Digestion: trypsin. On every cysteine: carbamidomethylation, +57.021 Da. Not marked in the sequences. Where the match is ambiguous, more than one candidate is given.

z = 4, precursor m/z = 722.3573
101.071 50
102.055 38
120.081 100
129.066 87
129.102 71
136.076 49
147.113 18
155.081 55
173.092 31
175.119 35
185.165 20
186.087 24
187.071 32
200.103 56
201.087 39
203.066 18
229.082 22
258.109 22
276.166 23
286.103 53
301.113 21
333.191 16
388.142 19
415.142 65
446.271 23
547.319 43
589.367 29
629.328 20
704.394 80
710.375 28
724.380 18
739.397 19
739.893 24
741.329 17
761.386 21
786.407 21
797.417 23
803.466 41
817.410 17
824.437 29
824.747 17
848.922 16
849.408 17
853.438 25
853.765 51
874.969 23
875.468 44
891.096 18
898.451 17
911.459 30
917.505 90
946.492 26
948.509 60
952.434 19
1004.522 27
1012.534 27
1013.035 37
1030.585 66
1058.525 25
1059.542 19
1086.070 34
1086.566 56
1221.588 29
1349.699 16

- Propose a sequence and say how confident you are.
  AGAESDGQFQFTGIKKYFNSYTLTGR
Estimated confidence: very strong

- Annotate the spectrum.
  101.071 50 a2
102.055 38 imm(E)
120.081 100 imm(F)
129.066 87 b2
129.102 71 unassigned
136.076 49 imm(Y)
147.113 18 unassigned
155.081 55 unassigned
173.092 31 unassigned
175.119 35 y1
185.165 20 unassigned
186.087 24 unassigned
187.071 32 unassigned
200.103 56 b3
201.087 39 unassigned
203.066 18 unassigned
229.082 22 unassigned
258.109 22 int GAE
276.166 23 unassigned
286.103 53 unassigned
301.113 21 int DGQ
333.191 16 y3
388.142 19 unassigned
415.142 65 unassigned
446.271 23 y4
547.319 43 y5
589.367 29 unassigned
629.328 20 unassigned
704.394 80 unassigned
710.375 28 y6
724.380 18 y18^3
739.397 19 y12^2
739.893 24 y12^2 13C
741.329 17 unassigned
761.386 21 unassigned
786.407 21 unassigned
797.417 23 y7
803.466 41 unassigned
817.410 17 unassigned
824.437 29 y14^2
824.747 17 unassigned
848.922 16 unassigned
849.408 17 unassigned
853.438 25 unassigned
853.765 51 unassigned
874.969 23 y15^2
875.468 44 y15^2 13C
891.096 18 unassigned
898.451 17 unassigned
911.459 30 y8
917.505 90 unassigned
946.492 26 unassigned
948.509 60 y16^2
952.434 19 unassigned
1004.522 27 unassigned
1012.534 27 y17^2
1013.035 37 y17^2 13C
1030.585 66 unassigned
1058.525 25 y9
1059.542 19 unassigned
1086.070 34 y18^2
1086.566 56 y18^2 13C
1221.588 29 y10
1349.699 16 y11

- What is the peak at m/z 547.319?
  The ion observed at m/z 547.319 is y5. It represents the last 5 residues (TLTGR), charge 1+.

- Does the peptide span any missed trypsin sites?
  Missed cleavages: 2; C-terminal to K15 and K16.

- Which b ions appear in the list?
  b2 and b3.